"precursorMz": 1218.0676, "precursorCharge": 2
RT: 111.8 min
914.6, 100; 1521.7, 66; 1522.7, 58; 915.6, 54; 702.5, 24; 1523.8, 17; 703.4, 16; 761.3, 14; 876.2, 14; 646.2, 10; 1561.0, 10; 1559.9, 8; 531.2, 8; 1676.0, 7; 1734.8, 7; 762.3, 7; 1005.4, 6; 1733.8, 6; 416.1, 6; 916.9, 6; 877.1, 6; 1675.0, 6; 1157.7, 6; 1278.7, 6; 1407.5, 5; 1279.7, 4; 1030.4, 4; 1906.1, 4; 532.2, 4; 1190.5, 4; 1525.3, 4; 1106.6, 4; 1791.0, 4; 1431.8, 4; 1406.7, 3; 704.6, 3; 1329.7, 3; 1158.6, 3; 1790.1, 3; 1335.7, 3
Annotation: y6 at 702.5 | y8 +PD at 914.6 | y11 +GAD at 1157.7 | y13 +TA at 1329.7 | y15 +ET at 1559.9 | y16 +D at 1675.0 | y17 +D at 1790.1 | b2 +(tmt)-AD at 416.1 | b3 +D at 531.2 | b4 +D at 646.2 | b5 +D at 761.3 | b6 +D at 876.2 | b7 +E at 1005.4 | b8 +T at 1106.6 | b10 +TA at 1278.7 | b11 +G at 1335.7 | b12 +A at 1406.7 | b13 +D at 1521.7 | b15 +PD at 1733.8 | b9-NH3 at 1190.5 | b3 13C at 532.2 | b5 13C at 762.3 | b6 13C at 877.1 | y8 13C at 915.6 | y11 13C at 1158.6 | b10 13C at 1279.7 | b13 13C at 1522.7 | b15 13C at 1734.8 | y17 13C at 1791.0
Sequence: (tmt)-ADDDDDETTAGADPDLLLSTR
P(correct): 99%
Elemental formula: C96[13C]4H160N25[15N]O44; Monoisotopic mass: 2434.1186 Da; Mass error: +0.8 ppm; Share of listed intensity explained: 85%; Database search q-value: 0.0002; Observed mass: 2434.121 Da; Order not shown by the fragments: A1-D2, T9-A10, P14-D15, L16-R21

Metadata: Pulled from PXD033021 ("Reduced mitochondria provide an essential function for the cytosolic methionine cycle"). Taxon: Paratrimastix pyriformis. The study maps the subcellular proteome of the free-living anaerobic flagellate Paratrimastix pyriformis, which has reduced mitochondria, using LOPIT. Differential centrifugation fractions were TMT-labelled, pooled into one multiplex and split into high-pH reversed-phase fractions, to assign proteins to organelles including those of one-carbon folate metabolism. The sample: material: cells; tmt channels: differential centrifugation subcellular fractions (LOPIT). Digestion of the proteins employed trypsin. Acquisition details: instrument Orbitrap Fusion, fragmentation CID. Fragment masses are of low resolution, good to about 0.5 m/z.